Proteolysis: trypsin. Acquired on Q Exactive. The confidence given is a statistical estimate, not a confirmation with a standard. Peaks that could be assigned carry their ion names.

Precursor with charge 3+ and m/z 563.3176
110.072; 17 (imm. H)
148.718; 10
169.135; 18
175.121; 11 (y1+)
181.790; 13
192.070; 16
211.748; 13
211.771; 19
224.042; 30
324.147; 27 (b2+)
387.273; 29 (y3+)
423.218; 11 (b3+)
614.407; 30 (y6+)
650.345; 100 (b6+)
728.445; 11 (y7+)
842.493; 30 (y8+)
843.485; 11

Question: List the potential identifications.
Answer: HWVIGGPVNNGGIVLR (confident, 99%)

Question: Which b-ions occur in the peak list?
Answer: b2, b3 and b6.

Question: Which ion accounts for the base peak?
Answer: The annotation at m/z 650.345 is b6+, which stands for the first 6 residues (HWVIGG), charge 1+.

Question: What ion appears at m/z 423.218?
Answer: m/z 423.218 is identified as b3+, representing the first 3 residues (HWV), charge 1+.